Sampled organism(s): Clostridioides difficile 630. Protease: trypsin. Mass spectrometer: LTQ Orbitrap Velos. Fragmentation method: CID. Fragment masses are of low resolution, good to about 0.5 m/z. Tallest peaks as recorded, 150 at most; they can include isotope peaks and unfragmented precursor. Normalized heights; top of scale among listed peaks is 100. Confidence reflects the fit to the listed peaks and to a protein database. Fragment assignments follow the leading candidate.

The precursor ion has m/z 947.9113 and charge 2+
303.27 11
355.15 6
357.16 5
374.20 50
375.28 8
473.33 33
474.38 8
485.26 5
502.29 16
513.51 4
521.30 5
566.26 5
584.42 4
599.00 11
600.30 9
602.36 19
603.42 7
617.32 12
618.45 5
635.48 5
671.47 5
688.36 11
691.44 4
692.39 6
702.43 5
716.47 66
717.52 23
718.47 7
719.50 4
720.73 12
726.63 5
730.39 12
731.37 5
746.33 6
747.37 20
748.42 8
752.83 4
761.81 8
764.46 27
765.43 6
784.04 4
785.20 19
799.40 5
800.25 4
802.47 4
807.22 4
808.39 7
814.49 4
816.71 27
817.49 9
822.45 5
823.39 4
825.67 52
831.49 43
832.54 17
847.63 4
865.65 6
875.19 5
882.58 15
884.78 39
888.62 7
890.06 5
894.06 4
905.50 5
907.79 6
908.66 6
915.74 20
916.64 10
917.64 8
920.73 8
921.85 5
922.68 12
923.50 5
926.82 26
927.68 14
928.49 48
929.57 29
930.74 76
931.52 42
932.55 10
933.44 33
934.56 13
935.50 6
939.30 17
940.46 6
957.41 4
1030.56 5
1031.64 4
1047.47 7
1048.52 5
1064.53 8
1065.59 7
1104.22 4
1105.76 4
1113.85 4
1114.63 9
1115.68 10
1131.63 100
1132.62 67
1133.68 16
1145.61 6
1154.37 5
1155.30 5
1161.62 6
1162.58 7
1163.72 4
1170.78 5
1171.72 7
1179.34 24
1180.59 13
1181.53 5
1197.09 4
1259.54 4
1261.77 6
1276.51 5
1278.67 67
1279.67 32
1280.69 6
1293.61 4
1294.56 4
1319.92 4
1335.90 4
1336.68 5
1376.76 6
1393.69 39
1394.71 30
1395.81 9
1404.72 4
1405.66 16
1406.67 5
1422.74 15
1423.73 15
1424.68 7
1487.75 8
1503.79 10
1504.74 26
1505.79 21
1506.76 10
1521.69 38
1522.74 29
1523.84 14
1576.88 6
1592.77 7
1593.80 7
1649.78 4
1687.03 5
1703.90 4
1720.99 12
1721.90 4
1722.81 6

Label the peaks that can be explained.
303.27 = y2 +QR; 473.33 = y4 +VA; 602.36 = y5 +E; 716.47 = y6 +N; 831.49 = y7 +D; 1131.63 = y9 +WN; 1278.67 = y10 +F; 1393.69 = y11 +D; 1649.78 = y13 +QQ; 825.67 = y13(2+); 882.58 = y14(2+) +N; 502.29 = b4; 617.32 = b5 +D; 764.46 = b6 +F; 1064.53 = b8 +WN; 1293.61 = b10 +DN; 1422.74 = b11 +E; 1592.77 = b13 +VA; 584.42 = y5-18; 814.49 = y7-17; 928.49 = y8-17; 1114.63 = y9-17; 688.36 = y11-18(2+); 357.16 = b3-17; 485.26 = b4-17; 600.30 = b5-17; 746.33 = b6-18; 747.37 = b6-17; 933.44 = b7-17; 1047.47 = b8-17; 1162.58 = b9-17; 1276.51 = b10-17; 1405.66 = b11-17; 374.20 = b3 or y3; 1503.79 = y12-18 or b12-18; 1504.74 = y12-17 or b12-17; 1521.69 = y12 or b12; 939.30 = precursor-18(2+); 603.42 = y5+i; 618.45 = b5+i; 717.52 = y6+i; 748.42 = b6-17+i; 765.43 = b6+i; 832.54 = y7+i; 929.57 = y8-17+i; 934.56 = b7-17+i; 1048.52 = b8-17+i; 1065.59 = b8+i; 1132.62 = y9+i; 1163.72 = b9-17+i; 1279.67 = y10+i; 1394.71 = y11+i; 1406.67 = b11-17+i; 1423.73 = b11+i; 1593.80 = b13+i

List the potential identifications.
- MNQQDFWNDNEVAQR | 99%

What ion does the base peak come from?
The peak at m/z 1131.63 is assigned to y9, which represents the last 9 residues (WNDNEVAQR), charge 1+.

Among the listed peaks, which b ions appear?
b4, b5, b6, b8, b10, b11 and b13.